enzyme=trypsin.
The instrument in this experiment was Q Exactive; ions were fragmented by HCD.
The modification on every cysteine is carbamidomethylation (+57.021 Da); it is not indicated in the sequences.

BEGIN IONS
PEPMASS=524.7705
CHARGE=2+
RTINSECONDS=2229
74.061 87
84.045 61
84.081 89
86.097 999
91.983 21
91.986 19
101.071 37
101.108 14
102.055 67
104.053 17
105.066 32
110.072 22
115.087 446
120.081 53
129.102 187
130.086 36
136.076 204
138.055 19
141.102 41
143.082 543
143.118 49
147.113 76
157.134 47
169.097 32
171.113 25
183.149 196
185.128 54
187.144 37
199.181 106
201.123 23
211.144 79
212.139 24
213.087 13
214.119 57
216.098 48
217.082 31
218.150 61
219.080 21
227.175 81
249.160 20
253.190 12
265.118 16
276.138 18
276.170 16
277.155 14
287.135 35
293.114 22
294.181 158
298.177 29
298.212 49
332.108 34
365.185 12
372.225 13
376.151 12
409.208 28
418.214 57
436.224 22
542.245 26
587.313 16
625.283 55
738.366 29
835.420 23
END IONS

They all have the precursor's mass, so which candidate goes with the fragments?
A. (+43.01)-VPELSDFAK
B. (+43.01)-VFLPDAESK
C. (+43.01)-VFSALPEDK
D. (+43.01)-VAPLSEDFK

D fits best.

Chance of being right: 90%
Fragment matches:
ion	m/z
imm. E-H2O	84.045
imm. K-NH3	84.081
imm. L/I	86.097
imm. K	101.108
imm. E	102.055
a(1)	115.087
imm. F	120.081
y(1)-H2O	129.102
y(1)-NH3	130.086
internal-AP-CO	141.102
b(1)	143.082
y(1)	147.113
internal-AP	169.097
internal-PL-CO	183.149
internal-LS	201.123
internal-PL	211.144
b(2)	214.119
internal-SE	217.082
y(2)-H2O	276.170
y(2)-NH3	277.155
y(2)	294.181
internal-PLS	298.177
internal-SED	332.108
y(3)	409.208
y(7) 2+	418.214
internal-PLSED	542.245
y(5)	625.283
y(6)	738.366
y(7)	835.420